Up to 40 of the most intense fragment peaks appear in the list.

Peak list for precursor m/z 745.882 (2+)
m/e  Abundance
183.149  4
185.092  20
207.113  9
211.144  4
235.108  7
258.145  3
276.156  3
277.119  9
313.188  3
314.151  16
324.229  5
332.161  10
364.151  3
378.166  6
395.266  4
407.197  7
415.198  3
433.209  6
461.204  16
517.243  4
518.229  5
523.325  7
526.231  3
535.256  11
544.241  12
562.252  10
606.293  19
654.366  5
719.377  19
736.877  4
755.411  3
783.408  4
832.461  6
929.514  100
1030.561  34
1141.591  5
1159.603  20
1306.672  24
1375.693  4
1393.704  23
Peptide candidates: {"PSFETPILAQMEK": "99%"}
Mods: none
Formula: C67H107N15O21S
Theoretical neutral mass: 1489.7487 Da
Share of listed intensity explained: 97%
Backbone bonds with an ion: 11 of 12
Protein: Urea amidolyase (DUR1,2, P32528)
Position in protein: 1416-1428
Organism: Saccharomyces cerevisiae
Specificity: one end was not made by the enzyme
Order not shown by the fragments: E12-K13
Annotated peaks:
276.156: y2
407.197: y3
535.256: y4
606.293: y5
719.377: y6
832.461: y7
929.514: y8
1030.561: y9
1159.603: y10
1306.672: y11
1393.704: y12
185.092: b2
332.161: b3
461.204: b4
562.252: b5
258.145: y2-H2O
517.243: y4-H2O
518.229: y4-NH3
1141.591: y10-H2O
1375.693: y12-H2O
314.151: b3-H2O
544.241: b5-H2O
433.209: a4
736.877: precursor-H2O^2+
183.149: internal-PI-CO
207.113: internal-SF-CO
211.144: internal-PI
235.108: internal-SF
277.119: internal-FE
313.188: internal-LAQ
324.229: internal-PIL
364.151: internal-SFE
378.166: internal-FET
395.266: internal-PILA
523.325: internal-PILAQ
654.366: internal-PILAQM

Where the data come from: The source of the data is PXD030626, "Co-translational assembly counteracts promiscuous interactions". Sample from Saccharomyces cerevisiae. Digested with trypsin. Spectrometer: Orbitrap Fusion Lumos. Charge deconvolution was applied to those fragments whose charge was readable.